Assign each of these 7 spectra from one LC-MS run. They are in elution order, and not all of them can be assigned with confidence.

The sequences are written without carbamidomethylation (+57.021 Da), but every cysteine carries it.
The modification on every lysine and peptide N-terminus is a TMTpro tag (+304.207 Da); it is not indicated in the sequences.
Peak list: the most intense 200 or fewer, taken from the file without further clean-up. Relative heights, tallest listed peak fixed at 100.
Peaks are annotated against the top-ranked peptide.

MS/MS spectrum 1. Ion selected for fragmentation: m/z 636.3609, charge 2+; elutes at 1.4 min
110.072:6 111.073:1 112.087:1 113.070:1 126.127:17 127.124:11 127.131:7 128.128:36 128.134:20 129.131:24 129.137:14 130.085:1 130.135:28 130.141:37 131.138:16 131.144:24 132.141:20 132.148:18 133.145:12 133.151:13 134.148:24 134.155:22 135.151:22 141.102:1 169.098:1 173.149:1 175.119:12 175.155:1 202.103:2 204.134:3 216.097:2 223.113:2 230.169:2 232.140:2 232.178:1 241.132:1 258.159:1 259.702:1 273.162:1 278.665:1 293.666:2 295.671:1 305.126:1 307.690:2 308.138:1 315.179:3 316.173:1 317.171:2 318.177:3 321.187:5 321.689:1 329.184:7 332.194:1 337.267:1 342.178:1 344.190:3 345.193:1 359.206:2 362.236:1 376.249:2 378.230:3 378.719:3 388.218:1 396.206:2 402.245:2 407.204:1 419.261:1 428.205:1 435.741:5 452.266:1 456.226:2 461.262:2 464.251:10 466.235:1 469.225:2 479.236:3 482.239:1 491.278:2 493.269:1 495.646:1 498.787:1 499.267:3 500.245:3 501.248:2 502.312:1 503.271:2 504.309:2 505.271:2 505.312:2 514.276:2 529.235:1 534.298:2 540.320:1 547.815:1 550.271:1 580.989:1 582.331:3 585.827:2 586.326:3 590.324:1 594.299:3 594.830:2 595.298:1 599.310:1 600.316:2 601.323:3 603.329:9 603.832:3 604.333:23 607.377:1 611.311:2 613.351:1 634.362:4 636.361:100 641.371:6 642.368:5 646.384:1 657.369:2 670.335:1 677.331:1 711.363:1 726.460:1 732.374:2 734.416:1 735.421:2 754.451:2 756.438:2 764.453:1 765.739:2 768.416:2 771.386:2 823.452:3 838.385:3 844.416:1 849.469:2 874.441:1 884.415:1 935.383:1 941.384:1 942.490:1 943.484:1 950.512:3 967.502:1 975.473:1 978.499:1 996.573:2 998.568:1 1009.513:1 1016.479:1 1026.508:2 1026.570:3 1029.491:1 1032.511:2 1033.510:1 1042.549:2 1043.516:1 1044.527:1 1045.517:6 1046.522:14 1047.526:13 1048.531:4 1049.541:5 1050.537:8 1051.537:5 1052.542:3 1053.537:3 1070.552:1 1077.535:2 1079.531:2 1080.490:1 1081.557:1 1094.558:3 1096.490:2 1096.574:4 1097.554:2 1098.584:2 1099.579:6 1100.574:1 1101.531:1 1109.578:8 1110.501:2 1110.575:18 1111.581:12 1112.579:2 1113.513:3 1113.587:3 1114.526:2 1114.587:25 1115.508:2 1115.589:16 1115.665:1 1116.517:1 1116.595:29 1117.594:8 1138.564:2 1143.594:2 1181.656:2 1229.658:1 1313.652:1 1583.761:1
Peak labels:
175.119	y1+
402.245	y4+
823.452	y8+
362.236	b1+
586.326	b3+
657.369	b4+
756.438	b5+
378.719	b5++
435.741	b6++
464.251	b7++
1026.570	b8+
499.267	y5-NH3+
505.271	b8-NH3++
998.568	a8+
636.361	precursor++
110.072	imm. H
112.087	imm. R-NH3
126.127	reporter ion
127.124	reporter ion
127.131	reporter ion
128.128	reporter ion
128.134	reporter ion
129.131	reporter ion
129.137	reporter ion
130.135	reporter ion
130.141	reporter ion
131.138	reporter ion
131.144	reporter ion
132.141	reporter ion
132.148	reporter ion
133.145	reporter ion
133.151	reporter ion
134.148	reporter ion
134.155	reporter ion
135.151	reporter ion
Candidate sequences:
  GSHAVNGVAR [fairly confident, 85%]
Mods: only the fixed ones | Precursor mass error: +0.5 ppm | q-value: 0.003 | Order not shown by the fragments: none

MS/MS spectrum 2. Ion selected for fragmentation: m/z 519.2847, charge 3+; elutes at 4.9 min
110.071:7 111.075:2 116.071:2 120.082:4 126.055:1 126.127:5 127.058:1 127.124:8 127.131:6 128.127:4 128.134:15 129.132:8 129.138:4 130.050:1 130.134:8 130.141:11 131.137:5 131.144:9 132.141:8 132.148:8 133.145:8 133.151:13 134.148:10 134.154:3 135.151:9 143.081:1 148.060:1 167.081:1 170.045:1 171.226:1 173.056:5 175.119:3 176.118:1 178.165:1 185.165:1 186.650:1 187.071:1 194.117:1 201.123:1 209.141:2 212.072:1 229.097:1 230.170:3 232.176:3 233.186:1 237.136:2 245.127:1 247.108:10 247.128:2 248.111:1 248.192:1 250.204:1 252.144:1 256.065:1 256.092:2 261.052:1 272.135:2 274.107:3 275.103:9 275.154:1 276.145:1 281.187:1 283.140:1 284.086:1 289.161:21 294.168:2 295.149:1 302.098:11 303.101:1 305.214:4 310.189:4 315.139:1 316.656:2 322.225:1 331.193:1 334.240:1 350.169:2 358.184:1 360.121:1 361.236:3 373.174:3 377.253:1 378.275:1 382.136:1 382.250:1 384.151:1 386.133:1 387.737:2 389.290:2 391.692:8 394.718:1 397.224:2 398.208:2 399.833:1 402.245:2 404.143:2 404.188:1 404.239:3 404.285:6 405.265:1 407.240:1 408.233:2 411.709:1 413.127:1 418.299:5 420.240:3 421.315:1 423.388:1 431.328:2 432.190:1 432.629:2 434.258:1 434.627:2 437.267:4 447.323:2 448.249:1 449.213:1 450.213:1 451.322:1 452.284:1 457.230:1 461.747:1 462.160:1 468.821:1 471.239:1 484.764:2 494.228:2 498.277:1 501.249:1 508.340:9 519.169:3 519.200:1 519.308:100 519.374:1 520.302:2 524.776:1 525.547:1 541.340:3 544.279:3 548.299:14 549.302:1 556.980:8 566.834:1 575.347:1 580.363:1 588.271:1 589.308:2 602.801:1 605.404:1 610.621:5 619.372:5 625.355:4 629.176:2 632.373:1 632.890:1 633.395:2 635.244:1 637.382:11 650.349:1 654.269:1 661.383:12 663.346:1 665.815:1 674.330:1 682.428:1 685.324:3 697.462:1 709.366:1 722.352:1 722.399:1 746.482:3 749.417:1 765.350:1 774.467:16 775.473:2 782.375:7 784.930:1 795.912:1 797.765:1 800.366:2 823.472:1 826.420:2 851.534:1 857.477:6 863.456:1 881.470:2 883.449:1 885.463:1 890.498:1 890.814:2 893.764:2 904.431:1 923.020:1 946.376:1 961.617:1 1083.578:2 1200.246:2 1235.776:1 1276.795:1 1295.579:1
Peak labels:
175.119	y1+
289.161	y2+
404.188	y3+
588.271	y5+
685.324	y6+
782.375	y7+
391.692	y7++
420.240	b1+
548.299	b2+
661.383	b3+
774.467	b4+
272.135	y2-NH3+
765.350	y7-NH3+
452.284	internal QLLP
305.214	tag ion
126.127	reporter ion
127.124	reporter ion
127.131	reporter ion
128.127	reporter ion
128.134	reporter ion
129.132	reporter ion
129.138	reporter ion
130.134	reporter ion
130.141	reporter ion
131.137	reporter ion
131.144	reporter ion
132.141	reporter ion
132.148	reporter ion
133.145	reporter ion
133.151	reporter ion
134.148	reporter ion
134.154	reporter ion
135.151	reporter ion
549.302	b2+ M+1
775.473	b4+ M+1
Candidate sequences:
  DQLLPPSPN[Deamidated]NR [confident, 98%]
Mods: deamidation on N9 | Precursor mass error: -0.3 ppm | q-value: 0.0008 | Protein match: Collagen alpha-1(VI) chain (COL6A1, P12109) | Protein's organism: Homo sapiens | Order not shown by the fragments: S7-P8

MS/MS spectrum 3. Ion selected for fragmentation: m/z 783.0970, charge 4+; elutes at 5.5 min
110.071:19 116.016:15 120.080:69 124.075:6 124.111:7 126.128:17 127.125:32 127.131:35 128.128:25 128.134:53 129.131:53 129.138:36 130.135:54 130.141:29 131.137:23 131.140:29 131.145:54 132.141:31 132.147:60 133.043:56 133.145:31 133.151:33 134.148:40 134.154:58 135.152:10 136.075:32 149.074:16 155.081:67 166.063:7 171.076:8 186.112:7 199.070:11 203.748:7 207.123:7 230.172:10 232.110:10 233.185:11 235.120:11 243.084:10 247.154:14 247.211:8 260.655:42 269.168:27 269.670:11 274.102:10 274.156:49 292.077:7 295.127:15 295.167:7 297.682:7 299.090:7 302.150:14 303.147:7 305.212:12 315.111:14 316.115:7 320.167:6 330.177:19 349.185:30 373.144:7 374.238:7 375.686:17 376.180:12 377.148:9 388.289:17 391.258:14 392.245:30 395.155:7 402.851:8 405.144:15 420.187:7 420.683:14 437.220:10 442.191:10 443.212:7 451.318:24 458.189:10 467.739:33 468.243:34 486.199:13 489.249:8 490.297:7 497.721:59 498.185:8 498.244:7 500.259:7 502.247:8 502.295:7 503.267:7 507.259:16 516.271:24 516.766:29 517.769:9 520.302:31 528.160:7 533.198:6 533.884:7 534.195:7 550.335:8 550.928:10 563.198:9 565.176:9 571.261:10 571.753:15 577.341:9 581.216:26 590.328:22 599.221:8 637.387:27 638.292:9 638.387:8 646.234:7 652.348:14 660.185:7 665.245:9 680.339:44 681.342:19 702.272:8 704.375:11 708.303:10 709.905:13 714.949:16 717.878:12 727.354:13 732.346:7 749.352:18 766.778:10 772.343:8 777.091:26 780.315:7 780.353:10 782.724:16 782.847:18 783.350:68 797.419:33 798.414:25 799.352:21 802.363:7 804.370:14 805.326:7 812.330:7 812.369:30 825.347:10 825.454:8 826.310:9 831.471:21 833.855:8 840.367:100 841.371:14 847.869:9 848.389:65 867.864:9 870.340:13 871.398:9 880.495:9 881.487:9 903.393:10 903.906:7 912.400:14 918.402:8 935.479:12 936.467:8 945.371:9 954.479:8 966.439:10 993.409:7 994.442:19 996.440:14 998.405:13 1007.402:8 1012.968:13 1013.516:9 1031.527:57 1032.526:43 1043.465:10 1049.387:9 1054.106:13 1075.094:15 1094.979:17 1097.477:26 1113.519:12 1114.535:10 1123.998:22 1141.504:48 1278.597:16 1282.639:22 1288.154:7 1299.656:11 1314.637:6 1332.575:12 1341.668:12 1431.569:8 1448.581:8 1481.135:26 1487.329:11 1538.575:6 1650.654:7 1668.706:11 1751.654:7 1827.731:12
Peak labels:
451.318	y1+
637.387	y3+
797.419	y4+
467.739	y5++
1031.527	y6+
516.271	y6++
804.370	y11++
847.869	y12++
912.400	y13++
392.245	b1+
520.302	b2+
680.339	b3+
840.367	b4+
994.442	b6+
1141.504	b7+
1013.516	y6-H2O+
507.259	y6-H2O++
903.393	y13-H2O++
903.906	y13-NH3++
502.295	b2-H2O+
652.348	a3+
812.369	a4+
1113.519	a7+
274.102	internal ESG
302.150	internal PGF
315.111	internal CPG
405.144	internal SGEM
581.216	internal PHCAD
110.071	imm. H
120.080	imm. F
133.043	imm. C(cam)
136.075	imm. Y
305.212	tag ion
126.128	reporter ion
127.125	reporter ion
127.131	reporter ion
128.128	reporter ion
128.134	reporter ion
129.131	reporter ion
129.138	reporter ion
130.135	reporter ion
130.141	reporter ion
131.137	reporter ion
131.140	reporter ion
131.145	reporter ion
132.141	reporter ion
132.147	reporter ion
133.145	reporter ion
133.151	reporter ion
134.148	reporter ion
134.154	reporter ion
135.152	reporter ion
316.115	internal CPG M+1
468.243	y5++ M+1
638.387	y3+ M+1
681.342	b3+ M+1
841.371	b4+ M+1
1032.526	y6+ M+1
Candidate sequences:
  SQCCPGFYESGEMCVPHCADK as its M+2 isotope [confident, 99%]
Mods: only the fixed ones | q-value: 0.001 | Protein match: Multiple epidermal growth factor-like domains protein 10 (MEGF10, Q96KG7) | Protein's organism: Homo sapiens | Order not shown by the fragments: P5-G6, G11-V15, A19-D20

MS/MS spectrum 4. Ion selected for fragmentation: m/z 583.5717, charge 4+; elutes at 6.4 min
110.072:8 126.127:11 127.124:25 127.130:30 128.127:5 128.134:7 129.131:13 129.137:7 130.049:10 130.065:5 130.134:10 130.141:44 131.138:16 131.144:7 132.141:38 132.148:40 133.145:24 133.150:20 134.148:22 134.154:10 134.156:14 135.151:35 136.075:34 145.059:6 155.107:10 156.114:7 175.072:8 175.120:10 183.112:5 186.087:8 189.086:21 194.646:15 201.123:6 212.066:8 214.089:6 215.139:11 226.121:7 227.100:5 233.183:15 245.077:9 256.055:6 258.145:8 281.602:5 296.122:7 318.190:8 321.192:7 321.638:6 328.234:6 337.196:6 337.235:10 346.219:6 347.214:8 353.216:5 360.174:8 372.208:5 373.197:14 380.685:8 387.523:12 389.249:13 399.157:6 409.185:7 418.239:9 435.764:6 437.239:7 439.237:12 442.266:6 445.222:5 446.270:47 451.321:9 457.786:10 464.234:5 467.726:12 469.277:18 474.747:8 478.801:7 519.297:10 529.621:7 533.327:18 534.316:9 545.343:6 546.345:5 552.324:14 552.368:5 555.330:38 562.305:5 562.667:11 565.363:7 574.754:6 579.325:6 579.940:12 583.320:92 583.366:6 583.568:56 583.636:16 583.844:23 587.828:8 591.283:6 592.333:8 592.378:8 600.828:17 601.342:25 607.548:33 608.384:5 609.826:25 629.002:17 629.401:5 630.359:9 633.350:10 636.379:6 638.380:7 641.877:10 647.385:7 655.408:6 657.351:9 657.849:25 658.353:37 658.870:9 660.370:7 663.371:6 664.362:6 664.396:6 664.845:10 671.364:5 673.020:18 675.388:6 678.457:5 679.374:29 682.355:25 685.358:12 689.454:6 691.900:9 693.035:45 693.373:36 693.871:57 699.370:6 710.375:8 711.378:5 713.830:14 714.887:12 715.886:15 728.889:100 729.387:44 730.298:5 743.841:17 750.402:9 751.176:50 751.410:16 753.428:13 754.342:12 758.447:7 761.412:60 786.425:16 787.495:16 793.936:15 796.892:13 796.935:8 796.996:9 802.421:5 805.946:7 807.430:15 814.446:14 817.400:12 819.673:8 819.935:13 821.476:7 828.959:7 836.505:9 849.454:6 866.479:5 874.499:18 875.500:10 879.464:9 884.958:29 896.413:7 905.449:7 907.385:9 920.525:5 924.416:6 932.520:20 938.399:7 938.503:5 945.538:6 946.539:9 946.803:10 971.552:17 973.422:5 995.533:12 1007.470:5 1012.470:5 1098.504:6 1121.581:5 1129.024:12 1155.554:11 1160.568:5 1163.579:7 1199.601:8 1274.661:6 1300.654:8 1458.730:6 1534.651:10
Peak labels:
175.120	y1+
389.249	y3+
446.270	y4+
545.343	y5+
761.412	y7+
874.499	y8+
945.538	y9+
337.235	b3++
600.828	b8++
657.849	b9++
728.889	b11++
657.351	y6-NH3+
372.208	y7-H2O++
328.234	b3-H2O++
819.935	b13-H2O++
884.958	b14-NH3++
583.320	precursor++++
258.145	internal VGT
126.127	reporter ion
127.124	reporter ion
127.130	reporter ion
128.127	reporter ion
128.134	reporter ion
129.131	reporter ion
129.137	reporter ion
130.134	reporter ion
130.141	reporter ion
131.138	reporter ion
131.144	reporter ion
132.141	reporter ion
132.148	reporter ion
133.145	reporter ion
133.150	reporter ion
134.148	reporter ion
134.154	reporter ion
134.156	reporter ion
135.151	reporter ion
546.345	y5+ M+1
583.568	precursor++++ M+1
658.353	b9++ M+1
729.387	b11++ M+1
875.500	y8+ M+1
946.539	y9+ M+1
Candidate sequences:
  LVRPGEEDNAAISEVGTIR as its M+1 isotope [fairly confident, 90%]
Mods: only the fixed ones | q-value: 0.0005 | Protein match: Bone morphogenetic protein receptor type-2 (BMPR2, Q13873) | Protein's organism: Homo sapiens | Order not shown by the fragments: L1-R3, P4-D8, S13-E14, T17-I18

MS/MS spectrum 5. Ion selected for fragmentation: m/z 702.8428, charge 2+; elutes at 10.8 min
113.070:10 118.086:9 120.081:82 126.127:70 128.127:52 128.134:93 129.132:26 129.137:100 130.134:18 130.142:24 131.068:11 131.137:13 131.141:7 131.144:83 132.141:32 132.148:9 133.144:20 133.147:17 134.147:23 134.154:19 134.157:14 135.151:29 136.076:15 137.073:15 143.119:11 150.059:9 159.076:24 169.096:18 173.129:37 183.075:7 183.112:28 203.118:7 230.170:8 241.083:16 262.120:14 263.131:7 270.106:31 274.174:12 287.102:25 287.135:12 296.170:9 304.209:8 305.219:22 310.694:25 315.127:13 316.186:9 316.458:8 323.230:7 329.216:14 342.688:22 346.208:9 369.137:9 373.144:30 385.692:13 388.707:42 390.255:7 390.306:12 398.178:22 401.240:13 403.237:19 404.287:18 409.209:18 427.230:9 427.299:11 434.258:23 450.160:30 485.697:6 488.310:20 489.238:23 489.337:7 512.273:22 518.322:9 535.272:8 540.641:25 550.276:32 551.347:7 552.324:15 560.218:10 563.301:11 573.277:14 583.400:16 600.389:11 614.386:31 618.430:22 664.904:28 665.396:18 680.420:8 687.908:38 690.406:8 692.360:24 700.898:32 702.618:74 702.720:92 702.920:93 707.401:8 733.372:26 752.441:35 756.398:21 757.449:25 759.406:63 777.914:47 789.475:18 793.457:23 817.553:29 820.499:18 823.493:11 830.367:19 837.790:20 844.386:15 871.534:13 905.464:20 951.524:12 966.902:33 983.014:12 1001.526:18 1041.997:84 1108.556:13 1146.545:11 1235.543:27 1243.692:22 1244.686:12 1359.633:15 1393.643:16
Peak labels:
150.059	y1+
404.287	b1+
551.347	b2+
665.396	b3+
793.457	b4+
1108.556	b7+
905.464	b5-NH3+
120.081	imm. F
126.127	reporter ion
128.127	reporter ion
128.134	reporter ion
129.132	reporter ion
129.137	reporter ion
130.134	reporter ion
130.142	reporter ion
131.137	reporter ion
131.141	reporter ion
131.144	reporter ion
132.141	reporter ion
132.148	reporter ion
133.144	reporter ion
133.147	reporter ion
134.147	reporter ion
134.154	reporter ion
134.157	reporter ion
135.151	reporter ion
Candidate sequences:
  VFNQEGEFM [tentative, 50%]

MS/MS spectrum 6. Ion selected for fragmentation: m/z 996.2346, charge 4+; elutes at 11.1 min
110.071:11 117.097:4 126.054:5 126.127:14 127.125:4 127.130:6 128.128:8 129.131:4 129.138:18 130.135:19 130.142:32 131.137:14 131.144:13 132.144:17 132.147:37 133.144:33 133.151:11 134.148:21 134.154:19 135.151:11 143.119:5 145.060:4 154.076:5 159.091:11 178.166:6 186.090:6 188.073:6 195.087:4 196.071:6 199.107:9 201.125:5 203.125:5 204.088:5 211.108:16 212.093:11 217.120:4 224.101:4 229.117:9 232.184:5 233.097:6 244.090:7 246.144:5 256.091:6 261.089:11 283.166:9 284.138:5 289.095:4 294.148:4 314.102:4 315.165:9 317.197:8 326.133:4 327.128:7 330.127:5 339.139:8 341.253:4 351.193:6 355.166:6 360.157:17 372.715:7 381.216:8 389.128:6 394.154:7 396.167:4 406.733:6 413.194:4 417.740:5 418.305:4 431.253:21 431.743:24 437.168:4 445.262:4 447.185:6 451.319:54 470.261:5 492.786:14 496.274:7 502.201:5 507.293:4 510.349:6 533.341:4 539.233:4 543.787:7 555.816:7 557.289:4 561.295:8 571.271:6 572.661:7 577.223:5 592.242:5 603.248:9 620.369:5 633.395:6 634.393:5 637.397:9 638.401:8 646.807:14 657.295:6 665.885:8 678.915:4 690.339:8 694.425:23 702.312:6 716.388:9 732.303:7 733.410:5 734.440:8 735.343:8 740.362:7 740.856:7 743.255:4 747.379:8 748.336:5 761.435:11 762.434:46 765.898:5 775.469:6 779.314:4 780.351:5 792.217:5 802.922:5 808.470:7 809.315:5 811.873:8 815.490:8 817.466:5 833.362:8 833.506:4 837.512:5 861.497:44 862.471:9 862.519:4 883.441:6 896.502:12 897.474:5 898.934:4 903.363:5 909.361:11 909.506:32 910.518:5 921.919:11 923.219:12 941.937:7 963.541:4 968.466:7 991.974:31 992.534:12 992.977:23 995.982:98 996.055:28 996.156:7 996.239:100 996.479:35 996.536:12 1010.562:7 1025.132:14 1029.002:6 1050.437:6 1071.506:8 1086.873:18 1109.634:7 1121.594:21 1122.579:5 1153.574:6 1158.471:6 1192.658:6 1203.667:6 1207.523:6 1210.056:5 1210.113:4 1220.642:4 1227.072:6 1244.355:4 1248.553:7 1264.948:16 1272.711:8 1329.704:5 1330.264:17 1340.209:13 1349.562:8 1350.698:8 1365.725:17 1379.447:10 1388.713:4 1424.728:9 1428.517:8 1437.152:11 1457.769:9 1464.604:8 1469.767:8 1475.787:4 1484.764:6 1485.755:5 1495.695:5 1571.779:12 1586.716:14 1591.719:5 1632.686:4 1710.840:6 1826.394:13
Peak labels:
451.319	y1+
637.397	y2+
694.425	y3+
808.470	y4+
909.506	y5+
1109.634	y7+
1272.711	y8+
1329.704	y9+
765.898	y11++
1210.056	y19++
418.305	b1+
633.395	b3+
762.434	b4+
861.497	b5+
992.534	b6+
1121.594	b7+
1220.642	b8+
620.369	y2-NH3+
496.274	y6-NH3++
734.440	a4+
833.506	a5+
1192.658	a8+
995.982	precursor++++
315.165	internal VTN
360.157	internal EVM
110.071	imm. H
159.091	imm. W
126.127	reporter ion
127.125	reporter ion
127.130	reporter ion
128.128	reporter ion
129.131	reporter ion
129.138	reporter ion
130.135	reporter ion
130.142	reporter ion
131.137	reporter ion
131.144	reporter ion
132.144	reporter ion
132.147	reporter ion
133.144	reporter ion
133.151	reporter ion
134.148	reporter ion
134.154	reporter ion
135.151	reporter ion
634.393	b3+ M+1
638.401	y2+ M+1
996.239	precursor++++ M+1
Candidate sequences:
  INTEVMEVENVEDGTADYHSNGYTVTNGWK as its M+1 isotope [fairly confident, 85%]
Mods: only the fixed ones | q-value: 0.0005 | Protein match: Phosphatidylinositol 3,4,5-trisphosphate-dependent Rac exchanger 1 protein (PREX1, Q8TCU6) | Protein's organism: Homo sapiens | Order not shown by the fragments: N2-T3, E9-V11, E12-H19, S20-N21, T24-V25

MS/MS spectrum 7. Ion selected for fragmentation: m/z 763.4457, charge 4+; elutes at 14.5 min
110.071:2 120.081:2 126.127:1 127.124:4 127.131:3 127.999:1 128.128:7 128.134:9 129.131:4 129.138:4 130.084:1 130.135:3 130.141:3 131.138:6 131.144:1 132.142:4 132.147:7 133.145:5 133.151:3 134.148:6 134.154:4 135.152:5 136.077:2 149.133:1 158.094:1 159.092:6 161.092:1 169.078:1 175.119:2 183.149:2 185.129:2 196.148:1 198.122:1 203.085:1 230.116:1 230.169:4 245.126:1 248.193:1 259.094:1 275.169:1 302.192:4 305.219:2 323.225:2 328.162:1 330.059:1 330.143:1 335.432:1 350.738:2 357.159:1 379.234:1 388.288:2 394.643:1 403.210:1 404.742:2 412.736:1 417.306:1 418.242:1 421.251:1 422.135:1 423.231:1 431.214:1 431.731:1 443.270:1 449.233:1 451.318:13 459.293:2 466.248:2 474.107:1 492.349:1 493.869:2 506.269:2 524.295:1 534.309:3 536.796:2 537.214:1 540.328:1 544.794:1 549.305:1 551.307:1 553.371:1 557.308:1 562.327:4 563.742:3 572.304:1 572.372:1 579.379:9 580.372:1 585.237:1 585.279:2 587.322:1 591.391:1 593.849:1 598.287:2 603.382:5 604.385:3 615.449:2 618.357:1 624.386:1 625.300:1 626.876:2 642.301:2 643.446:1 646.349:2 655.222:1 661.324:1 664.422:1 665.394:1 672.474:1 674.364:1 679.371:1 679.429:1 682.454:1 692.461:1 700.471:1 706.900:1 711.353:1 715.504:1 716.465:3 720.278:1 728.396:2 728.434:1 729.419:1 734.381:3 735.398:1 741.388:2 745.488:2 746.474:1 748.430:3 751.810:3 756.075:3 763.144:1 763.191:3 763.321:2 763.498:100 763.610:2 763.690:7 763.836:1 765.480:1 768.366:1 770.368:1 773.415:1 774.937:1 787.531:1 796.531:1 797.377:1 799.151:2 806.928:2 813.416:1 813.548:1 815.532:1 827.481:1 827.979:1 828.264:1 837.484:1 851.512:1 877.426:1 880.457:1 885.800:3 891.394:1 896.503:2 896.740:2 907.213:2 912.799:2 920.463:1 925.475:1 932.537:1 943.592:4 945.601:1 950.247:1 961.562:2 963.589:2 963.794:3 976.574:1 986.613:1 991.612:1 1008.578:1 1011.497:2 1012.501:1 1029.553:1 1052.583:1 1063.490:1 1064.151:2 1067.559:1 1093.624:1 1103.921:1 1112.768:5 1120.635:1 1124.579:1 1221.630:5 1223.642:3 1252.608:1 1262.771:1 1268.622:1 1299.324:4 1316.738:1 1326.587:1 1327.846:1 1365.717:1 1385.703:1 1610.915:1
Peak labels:
175.119	y1+
466.248	y4+
880.457	y8+
1011.497	y9+
1124.579	y10+
1221.630	y11+
827.481	y12++
932.537	y14++
1316.738	y21++
603.382	b3+
716.465	b4+
815.532	b5+
943.592	b6+
963.589	b12++
158.094	y1-NH3+
734.381	y7-NH3+
431.731	y8-H2O++
787.531	a5+
763.191	precursor++++
110.071	imm. H
159.092	imm. W
126.127	reporter ion
127.124	reporter ion
127.131	reporter ion
128.128	reporter ion
128.134	reporter ion
129.131	reporter ion
129.138	reporter ion
130.135	reporter ion
130.141	reporter ion
131.138	reporter ion
131.144	reporter ion
132.142	reporter ion
132.147	reporter ion
133.145	reporter ion
133.151	reporter ion
134.148	reporter ion
134.154	reporter ion
135.152	reporter ion
604.385	b3+ M+1
827.979	y12++ M+1
1012.501	y9+ M+1
Candidate sequences:
  IGQLVQWGPLKPLMEATLPGHR as its M+1 isotope [fairly confident, 90%]
Mods: only the fixed ones | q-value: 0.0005 | Protein match: Sialidase-3 (NEU3, Q9UQ49) | Protein's organism: Homo sapiens | Order not shown by the fragments: G2-Q3, W7-G8, P9-L10, E15-L18, P19-H21

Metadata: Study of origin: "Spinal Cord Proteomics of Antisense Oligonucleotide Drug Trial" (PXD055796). Organism of origin: Homo sapiens. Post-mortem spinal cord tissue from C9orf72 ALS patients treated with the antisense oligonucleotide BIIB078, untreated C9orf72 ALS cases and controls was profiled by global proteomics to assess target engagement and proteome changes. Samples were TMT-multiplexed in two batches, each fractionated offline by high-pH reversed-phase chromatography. Sample details: run type: fraction series; material: spinal cord tissue; extract: high-pH reversed-phase peptide fraction; fraction: 62. Enzyme used for proteolysis: trypsin. The instrument in this experiment was Orbitrap Astral; ions were fragmented by HCD.